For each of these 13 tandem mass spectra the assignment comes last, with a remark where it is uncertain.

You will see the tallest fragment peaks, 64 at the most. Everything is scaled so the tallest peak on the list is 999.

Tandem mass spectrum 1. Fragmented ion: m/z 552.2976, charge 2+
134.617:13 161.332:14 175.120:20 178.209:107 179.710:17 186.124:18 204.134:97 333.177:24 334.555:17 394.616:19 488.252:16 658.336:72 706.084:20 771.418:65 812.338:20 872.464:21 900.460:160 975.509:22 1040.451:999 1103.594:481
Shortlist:
* IMRQEIEGK (moderate)
Ions assigned:
* 186.124 = y2-H2O
* 204.134 = y2
* 333.177 = y3
* 658.336 = b5
* 771.418 = b6
* 872.464 = a7
* 900.460 = b7
* 1103.594 = precursor

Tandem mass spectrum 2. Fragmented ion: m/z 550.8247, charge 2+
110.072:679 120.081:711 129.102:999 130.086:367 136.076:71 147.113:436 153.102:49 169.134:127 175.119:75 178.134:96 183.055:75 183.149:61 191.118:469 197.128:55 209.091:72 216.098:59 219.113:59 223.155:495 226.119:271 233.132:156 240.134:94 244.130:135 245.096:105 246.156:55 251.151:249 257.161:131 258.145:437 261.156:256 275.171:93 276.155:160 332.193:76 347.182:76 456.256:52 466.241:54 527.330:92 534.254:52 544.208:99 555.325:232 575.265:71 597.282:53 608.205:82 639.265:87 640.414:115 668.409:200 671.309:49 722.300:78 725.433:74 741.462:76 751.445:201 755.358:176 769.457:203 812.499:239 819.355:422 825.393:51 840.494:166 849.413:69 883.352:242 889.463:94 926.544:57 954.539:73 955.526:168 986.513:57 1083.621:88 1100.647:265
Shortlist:
* REIGVLTANK (high)
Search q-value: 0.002
Ions assigned:
* 129.102 = y1-H2O
* 130.086 = y1-NH3
* 147.113 = y1
* 244.130 = y2-NH3
* 261.156 = y2
* 332.193 = y3
* 456.256 = b4
* 527.330 = a5
* 555.325 = b5
* 640.414 = a6
* 668.409 = b6
* 741.462 = a7
* 751.445 = b7-H2O
* 769.457 = b7
* 812.499 = a8
* 840.494 = b8
* 926.544 = a9
* 954.539 = b9
* 1100.647 = precursor

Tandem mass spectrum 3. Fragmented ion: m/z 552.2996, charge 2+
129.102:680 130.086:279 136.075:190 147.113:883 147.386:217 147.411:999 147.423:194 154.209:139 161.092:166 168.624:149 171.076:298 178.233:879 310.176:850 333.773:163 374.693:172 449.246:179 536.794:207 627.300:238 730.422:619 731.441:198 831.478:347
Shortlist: unidentified

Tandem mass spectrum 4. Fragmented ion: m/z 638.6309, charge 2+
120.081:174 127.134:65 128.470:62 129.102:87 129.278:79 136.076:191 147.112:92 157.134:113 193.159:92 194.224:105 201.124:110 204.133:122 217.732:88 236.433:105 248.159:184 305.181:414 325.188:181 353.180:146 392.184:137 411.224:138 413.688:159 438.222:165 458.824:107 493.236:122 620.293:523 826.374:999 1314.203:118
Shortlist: unidentified

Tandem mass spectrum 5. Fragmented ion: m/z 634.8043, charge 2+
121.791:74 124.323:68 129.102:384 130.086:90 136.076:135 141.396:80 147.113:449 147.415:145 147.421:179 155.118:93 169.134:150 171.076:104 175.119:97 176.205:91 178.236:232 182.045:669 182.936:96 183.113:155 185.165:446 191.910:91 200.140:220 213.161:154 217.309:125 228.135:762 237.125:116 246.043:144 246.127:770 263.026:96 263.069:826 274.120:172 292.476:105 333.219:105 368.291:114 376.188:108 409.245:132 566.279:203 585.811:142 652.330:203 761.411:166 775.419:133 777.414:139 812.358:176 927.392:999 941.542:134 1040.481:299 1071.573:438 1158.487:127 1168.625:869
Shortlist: none found

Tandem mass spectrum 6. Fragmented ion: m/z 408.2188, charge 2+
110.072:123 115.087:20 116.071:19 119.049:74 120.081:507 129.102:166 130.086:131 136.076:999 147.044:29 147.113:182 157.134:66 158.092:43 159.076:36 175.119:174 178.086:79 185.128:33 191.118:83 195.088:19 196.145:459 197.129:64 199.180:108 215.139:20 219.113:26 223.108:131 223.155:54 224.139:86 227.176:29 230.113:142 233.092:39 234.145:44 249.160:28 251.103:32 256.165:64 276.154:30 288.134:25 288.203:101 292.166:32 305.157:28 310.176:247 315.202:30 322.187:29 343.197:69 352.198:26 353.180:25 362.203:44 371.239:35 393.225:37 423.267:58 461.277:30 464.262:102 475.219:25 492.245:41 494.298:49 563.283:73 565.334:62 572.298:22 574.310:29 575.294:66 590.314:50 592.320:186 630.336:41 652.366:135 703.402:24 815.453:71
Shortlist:
* YSAALYK (high)
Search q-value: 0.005
Ions assigned:
* 129.102 = y1-H2O
* 130.086 = y1-NH3
* 136.076 = Imm-Y
* 147.113 = y1
* 223.108 = a2
* 230.113 = internal SAA
* 233.092 = b2-H2O
* 251.103 = b2
* 256.165 = internal AAL
* 292.166 = y2-H2O
* 310.176 = y2
* 343.197 = internal SAAL
* 494.298 = y4
* 565.334 = y5
* 652.366 = y6

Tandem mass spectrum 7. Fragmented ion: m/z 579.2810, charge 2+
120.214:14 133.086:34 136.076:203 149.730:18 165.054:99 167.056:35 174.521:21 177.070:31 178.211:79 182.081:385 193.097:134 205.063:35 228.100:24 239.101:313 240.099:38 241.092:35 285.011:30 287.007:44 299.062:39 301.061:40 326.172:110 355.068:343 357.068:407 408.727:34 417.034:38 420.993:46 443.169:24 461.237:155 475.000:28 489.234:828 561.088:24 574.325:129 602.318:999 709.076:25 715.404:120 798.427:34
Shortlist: no reliable match

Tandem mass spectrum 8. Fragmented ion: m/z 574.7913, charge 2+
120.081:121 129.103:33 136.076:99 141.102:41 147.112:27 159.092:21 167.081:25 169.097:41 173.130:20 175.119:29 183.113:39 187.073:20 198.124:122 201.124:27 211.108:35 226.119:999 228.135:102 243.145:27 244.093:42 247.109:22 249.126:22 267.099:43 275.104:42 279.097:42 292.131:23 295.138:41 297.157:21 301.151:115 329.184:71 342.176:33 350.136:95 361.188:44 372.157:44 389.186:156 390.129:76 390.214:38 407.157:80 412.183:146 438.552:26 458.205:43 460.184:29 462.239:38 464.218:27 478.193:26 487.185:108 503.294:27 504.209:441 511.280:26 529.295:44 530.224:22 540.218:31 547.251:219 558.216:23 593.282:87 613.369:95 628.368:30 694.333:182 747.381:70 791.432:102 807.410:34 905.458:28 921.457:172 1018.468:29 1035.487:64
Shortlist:
* LNNLTMWEK (very high)
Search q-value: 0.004
Ions assigned:
* 129.103 = y1-H2O
* 147.112 = y1
* 159.092 = Imm-W
* 211.108 = b2-NH3
* 228.135 = b2
* 342.176 = b3
* 462.239 = y3
* 593.282 = y4
* 694.333 = y5
* 807.410 = y6
* 921.457 = y7
* 1018.468 = y8-NH3
* 1035.487 = y8

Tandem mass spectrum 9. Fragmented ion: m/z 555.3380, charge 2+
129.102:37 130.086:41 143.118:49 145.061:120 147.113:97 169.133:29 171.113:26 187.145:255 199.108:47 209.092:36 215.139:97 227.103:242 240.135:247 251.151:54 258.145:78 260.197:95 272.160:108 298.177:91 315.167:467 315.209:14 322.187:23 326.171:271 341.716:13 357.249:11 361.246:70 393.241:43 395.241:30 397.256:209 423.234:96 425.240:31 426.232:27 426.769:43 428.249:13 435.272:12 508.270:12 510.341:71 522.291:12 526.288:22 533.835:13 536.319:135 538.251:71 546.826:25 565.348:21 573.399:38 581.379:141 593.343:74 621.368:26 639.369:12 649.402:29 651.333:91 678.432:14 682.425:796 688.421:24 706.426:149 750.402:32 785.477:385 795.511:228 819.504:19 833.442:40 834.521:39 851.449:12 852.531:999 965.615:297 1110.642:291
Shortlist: unidentified

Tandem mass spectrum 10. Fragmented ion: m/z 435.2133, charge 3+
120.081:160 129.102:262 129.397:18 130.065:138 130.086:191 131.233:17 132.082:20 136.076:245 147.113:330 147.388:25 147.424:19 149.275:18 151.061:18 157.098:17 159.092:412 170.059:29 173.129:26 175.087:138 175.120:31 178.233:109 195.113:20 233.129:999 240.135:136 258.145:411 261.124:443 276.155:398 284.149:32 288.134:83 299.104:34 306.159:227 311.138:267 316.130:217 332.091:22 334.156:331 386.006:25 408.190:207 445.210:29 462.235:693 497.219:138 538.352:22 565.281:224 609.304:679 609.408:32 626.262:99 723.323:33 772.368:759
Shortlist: unidentified

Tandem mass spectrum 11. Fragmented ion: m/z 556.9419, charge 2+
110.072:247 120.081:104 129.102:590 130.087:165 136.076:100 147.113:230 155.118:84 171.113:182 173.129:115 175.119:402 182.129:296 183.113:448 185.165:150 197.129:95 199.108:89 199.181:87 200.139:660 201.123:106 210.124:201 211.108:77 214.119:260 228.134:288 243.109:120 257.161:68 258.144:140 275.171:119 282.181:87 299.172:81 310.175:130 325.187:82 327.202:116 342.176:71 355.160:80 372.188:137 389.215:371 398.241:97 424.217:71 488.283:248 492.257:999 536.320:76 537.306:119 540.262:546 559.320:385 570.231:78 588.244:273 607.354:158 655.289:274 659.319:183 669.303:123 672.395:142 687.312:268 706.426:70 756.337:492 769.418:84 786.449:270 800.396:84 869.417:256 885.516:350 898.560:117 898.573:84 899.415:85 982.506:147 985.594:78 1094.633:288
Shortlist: no reliable match

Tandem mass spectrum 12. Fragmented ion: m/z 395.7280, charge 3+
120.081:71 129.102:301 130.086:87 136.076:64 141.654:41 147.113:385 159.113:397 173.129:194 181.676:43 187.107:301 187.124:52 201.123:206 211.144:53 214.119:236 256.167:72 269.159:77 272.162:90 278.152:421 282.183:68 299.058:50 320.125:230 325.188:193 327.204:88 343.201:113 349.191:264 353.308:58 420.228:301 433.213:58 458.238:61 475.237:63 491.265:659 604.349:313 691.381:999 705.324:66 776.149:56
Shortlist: no reliable match

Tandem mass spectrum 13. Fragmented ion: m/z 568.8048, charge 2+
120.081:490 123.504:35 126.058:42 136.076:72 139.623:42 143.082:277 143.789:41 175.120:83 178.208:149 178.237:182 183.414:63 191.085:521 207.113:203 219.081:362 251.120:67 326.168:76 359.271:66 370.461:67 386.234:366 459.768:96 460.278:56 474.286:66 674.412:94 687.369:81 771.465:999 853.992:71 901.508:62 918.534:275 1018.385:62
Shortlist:
* SMFPDLSIVK (moderate)
Ions assigned:
* 120.081 = Imm-F
* 191.085 = a2
* 219.081 = b2
* 359.271 = y3
* 386.234 = y7^2
* 459.768 = y8^2
* 674.412 = y6
* 771.465 = y7
* 901.508 = y8-NH3
* 918.534 = y8

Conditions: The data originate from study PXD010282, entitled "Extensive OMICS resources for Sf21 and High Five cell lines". Species in the dataset: Spodoptera frugiperda and Trichoplusia ni. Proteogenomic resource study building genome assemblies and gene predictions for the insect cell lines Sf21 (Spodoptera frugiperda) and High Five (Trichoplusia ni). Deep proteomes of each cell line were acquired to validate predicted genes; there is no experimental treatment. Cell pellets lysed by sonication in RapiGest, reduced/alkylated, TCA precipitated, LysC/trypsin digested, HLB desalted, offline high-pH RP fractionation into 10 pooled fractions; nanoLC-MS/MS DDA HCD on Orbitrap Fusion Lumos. Enzyme used for proteolysis: trypsin. The software merged each recognised isotope cluster into one peak at charge 1.